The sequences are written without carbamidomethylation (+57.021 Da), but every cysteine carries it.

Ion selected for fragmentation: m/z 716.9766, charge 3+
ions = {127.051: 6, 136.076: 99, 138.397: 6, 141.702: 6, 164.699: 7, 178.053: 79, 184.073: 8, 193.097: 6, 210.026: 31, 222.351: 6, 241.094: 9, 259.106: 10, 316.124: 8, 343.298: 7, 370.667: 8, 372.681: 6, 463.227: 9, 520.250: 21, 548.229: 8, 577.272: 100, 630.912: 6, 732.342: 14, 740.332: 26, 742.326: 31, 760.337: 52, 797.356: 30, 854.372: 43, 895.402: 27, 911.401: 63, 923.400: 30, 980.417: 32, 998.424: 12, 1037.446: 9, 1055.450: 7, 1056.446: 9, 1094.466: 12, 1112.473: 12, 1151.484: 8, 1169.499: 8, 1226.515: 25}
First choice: GSRGGSGGSYGGGGSGGGYGGGSGSRG [moderate]
Measured neutral mass: 2147.908 Da
Identified fragments: {"577.272": "y7", "136.076": "immonium Y", "911.401": "y11", "854.372": "y10", "980.417": "b12", "923.400": "b11", "797.356": "y9", "895.402": "a11", "1226.515": "y16", "520.250": "y6", "1094.466": "b14", "1112.473": "y14", "259.106": "internal GGSG", "1037.446": "b13", "463.227": "y5", "1056.446": "y13 isotope", "1169.499": "y15", "548.229": "y14-NH3 2+", "1151.484": "y15-H2O", "1055.450": "y13", "127.051": "b2-H2O"}

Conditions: In terms of species, the sample is from Homo sapiens. Sample details: material: macrophage secretome; strain: primary macrophages; method: LC-MS/MS, Q Exactive. Fragment ions were generated by HCD.